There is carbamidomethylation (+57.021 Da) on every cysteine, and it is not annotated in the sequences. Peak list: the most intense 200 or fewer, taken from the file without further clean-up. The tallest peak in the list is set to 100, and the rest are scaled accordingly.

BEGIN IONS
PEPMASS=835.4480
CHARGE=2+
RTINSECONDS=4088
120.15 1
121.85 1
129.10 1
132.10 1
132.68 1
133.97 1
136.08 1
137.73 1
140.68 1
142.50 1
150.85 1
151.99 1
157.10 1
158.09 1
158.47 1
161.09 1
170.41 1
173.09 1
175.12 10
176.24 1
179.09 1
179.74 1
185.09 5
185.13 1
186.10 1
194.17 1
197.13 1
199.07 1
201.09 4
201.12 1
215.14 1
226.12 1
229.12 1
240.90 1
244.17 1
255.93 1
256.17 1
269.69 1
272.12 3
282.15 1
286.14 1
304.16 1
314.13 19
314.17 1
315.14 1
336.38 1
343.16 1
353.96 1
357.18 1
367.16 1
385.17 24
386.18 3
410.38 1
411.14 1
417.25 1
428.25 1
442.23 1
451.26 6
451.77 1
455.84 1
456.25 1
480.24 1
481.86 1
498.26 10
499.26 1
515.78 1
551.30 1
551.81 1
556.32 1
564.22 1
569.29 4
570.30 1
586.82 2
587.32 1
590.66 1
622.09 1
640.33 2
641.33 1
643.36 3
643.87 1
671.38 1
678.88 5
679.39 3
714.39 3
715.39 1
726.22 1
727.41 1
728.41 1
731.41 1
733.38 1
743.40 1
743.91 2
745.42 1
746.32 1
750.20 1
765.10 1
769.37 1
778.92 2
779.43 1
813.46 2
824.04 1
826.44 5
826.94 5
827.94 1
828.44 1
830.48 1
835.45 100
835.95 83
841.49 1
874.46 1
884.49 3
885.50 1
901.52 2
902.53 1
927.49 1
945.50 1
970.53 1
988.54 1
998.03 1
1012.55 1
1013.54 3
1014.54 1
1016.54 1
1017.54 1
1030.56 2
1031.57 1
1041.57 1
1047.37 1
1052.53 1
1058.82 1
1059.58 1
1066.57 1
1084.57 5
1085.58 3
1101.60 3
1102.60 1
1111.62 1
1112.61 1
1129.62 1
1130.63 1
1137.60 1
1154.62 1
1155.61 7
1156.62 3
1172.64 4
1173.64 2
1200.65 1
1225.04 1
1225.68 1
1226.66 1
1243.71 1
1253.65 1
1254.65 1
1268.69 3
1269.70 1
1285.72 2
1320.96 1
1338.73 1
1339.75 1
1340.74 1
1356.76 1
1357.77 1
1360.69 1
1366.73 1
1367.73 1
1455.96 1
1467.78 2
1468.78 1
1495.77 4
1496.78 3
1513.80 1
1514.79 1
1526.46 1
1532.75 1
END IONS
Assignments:
175.12	y1
304.16	y2
417.25	y3
731.41	y6
830.48	y7
901.52	y8
451.26	y8 2+
1030.56	y9
515.78	y9 2+
1101.60	y10
551.30	y10 2+
1172.64	y11
586.82	y11 2+
1285.72	y12
643.36	y12 2+
1356.76	y13
678.88	y13 2+
743.40	y14 2+
778.92	y15 2+
185.09	b2
314.13	b3
385.17	b4
498.26	b5
569.29	b6
640.33	b7
769.37	b8
1253.65	b13
1366.73	b14
1495.77	b15
158.09	y1-NH3
556.32	y4-NH3
714.39	y6-NH3
813.46	y7-NH3
884.49	y8-NH3
1012.55	y9-H2O
1013.54	y9-NH3
1084.57	y10-NH3
1154.62	y11-H2O
1155.61	y11-NH3
1268.69	y12-NH3
1467.78	y14-H2O
367.16	b4-H2O
480.24	b5-H2O
157.10	a2
286.14	a3
357.18	a4
1338.73	a14
826.44	precursor-H2O 2+
835.45	precursor 2+
173.09	internal AE-CO
185.13	internal AL
201.09	internal AE
256.17	internal ALA
272.12	internal AEA
314.17	internal EAL
343.16	internal AAEA
186.10	b2 isotope
315.14	b3 isotope
386.18	b4 isotope
451.77	y8 2+ isotope
499.26	b5 isotope
551.81	y10 2+ isotope
570.30	b6 isotope
587.32	y11 2+ isotope
641.33	b7 isotope
643.87	y12 2+ isotope
679.39	y13 2+ isotope
715.39	y6-NH3 isotope
779.43	y15 2+ isotope
826.94	precursor-H2O 2+ isotope
835.95	precursor 2+ isotope
885.50	y8-NH3 isotope
902.53	y8 isotope
1014.54	y9-NH3 isotope
1031.57	y9 isotope
1085.58	y10-NH3 isotope
1102.60	y10 isotope
1156.62	y11-NH3 isotope
1173.64	y11 isotope
1254.65	b13 isotope
1269.70	y12-NH3 isotope
1357.77	y13 isotope
1468.78	y14-H2O isotope
1496.78	b15 isotope
Possible identities:
#1 (+42.01)-AAEALAAEAVASRLER	0.99
Mods: acetylation on the N-terminus | Calculated mass: 1668.8795 Da | Precursor mass error: +1.2 ppm | Explained intensity: 89% | Bonds covered: 13 of 15 | Protein match: Threonine--tRNA ligase 2, cytoplasmic (TARS3, A2RTX5) | Location: 2-17 | Species: Homo sapiens | Measured neutral mass: 1668.881 Da

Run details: Organism: Homo sapiens. The peptides come from proteins digested with trypsin. Acquired with HCD fragmentation.